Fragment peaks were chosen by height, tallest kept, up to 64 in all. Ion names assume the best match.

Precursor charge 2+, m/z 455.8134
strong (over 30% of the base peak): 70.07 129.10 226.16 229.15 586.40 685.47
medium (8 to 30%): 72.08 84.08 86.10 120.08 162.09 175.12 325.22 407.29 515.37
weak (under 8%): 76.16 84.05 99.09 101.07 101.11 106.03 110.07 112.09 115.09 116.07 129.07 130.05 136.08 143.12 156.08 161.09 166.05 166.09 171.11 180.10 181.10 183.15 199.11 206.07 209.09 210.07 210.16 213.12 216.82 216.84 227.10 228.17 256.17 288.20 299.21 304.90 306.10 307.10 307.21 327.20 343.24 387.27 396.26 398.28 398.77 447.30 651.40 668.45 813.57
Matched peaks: 70.07 imm. P; 72.08 imm. V; 84.08 imm. K-NH3; 86.10 imm. L/I; 101.11 imm. K; 112.09 imm. R-NH3; 143.12 internal VA-CO; 171.11 internal VA; 175.12 y1; 226.16 b2; 228.17 internal KV; 288.20 y2; 299.21 internal KVA; 307.21 b3-H2O; 325.22 b3; 343.24 y6^2; 387.27 y3; 396.26 b4; 398.28 internal VAKV; 398.77 y7-NH3^2; 407.29 y7^2; 447.30 precursor-NH3^2; 515.37 y4; 586.40 y5; 668.45 y6-NH3; 685.47 y6; 813.57 y7
Likeliest peptide: PKVAKVLR
Est. probability: 99%
Modified residues: none; Formula: C42H79N13O9; Share of listed intensity explained: 54%; Bonds covered: 7 of 7; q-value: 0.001; Organism: Hermetia illucens; Neutral mass: 909.612 Da; Residues whose order the peaks leave open: none

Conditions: Taxon: Hermetia illucens. Whole larvae collected 24 h after injection were ground in liquid nitrogen and lysed in 8 M urea with protease inhibitor, sonicated and centrifuged; peptides were collected by ultrafiltration and analysed by EASY-nLC 1200 nanoLC-MS/MS on a Q Exactive HF-X. Conditions of this sample: material: whole larvae; time: fifth-instar larvae, 24 h after challenge; treatment: untreated control; extract: 8 M urea lysate, ultrafiltration filtrate (peptides). These are peptides measured without any protease digest. Mass spectrometer Q Exactive HF-X, fragmentation HCD.